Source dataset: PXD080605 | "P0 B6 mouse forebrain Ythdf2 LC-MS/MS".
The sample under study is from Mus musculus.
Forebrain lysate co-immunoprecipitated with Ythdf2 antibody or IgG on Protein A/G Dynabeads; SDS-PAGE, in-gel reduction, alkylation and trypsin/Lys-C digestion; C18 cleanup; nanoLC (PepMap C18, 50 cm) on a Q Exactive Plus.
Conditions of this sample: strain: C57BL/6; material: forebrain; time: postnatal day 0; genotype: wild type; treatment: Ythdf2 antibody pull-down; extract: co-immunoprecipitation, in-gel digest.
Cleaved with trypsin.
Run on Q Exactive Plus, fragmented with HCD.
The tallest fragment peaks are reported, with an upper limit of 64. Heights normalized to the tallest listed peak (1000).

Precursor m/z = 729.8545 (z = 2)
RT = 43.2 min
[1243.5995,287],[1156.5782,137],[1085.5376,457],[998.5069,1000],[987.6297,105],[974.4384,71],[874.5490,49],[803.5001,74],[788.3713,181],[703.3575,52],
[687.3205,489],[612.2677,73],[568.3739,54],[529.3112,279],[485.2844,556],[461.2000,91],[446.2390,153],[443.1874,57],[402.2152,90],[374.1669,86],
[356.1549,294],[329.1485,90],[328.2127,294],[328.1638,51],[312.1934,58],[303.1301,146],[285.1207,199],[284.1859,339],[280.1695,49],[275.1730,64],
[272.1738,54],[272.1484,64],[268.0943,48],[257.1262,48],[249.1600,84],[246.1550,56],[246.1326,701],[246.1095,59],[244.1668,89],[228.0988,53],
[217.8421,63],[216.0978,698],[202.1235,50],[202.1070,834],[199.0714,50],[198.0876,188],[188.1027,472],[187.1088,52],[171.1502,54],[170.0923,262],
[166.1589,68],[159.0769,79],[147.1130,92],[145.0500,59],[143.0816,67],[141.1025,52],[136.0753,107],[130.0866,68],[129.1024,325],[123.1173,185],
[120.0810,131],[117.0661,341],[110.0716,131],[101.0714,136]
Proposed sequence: (+57.02)-SASASPLTPC(+57.02)SAPR
Confidence: 0.65
Assignments:
- y9, 998.5069
- b2, 216.0978
- y6, 687.3205
- a2, 188.1027
- y10, 1085.5376
- a1, 117.0661
- b4-H2O, 356.1549
- y12, 1243.5995
- b3-H2O, 285.1207
- b2-H2O, 198.0876
- y7, 788.3713
- b3, 303.1301
- y11, 1156.5782
- b5, 461.2000
- b4, 374.1669
- internal AS, 159.0769
- internal SAS, 246.1095
- internal PLT, 312.1934
- b5-H2O, 443.1874
- y2, 272.1738
- internal SAS-H2O, 228.0988